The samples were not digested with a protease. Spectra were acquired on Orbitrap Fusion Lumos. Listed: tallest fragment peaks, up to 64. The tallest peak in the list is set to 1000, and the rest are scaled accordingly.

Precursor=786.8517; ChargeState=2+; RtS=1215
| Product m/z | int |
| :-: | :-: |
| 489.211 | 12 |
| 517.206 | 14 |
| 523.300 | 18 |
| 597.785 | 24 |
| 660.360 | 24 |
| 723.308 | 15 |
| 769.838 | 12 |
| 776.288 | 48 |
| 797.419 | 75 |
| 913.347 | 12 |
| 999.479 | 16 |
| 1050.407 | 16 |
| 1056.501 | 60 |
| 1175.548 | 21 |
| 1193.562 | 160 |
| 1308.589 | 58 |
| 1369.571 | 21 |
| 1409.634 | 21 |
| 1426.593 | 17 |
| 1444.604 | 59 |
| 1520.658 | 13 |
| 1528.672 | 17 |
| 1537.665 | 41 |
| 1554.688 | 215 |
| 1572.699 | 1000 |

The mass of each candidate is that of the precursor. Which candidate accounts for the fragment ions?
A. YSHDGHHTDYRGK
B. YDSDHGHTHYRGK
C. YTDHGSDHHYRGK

C

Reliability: 99%
Fragment assignments: 489.21 (a4) | 517.21 (b4) | 523.30 (y4) | 660.36 (y5) | 776.29 (b7) | 797.42 (y6) | 913.35 (b8) | 999.48 (y8) | 1050.41 (b9) | 1056.50 (y9) | 1175.55 (y10-H2O) | 1193.56 (y10) | 1308.59 (y11) | 1369.57 (b11) | 1409.63 (y12) | 1426.59 (b12) | 1572.70 (prec)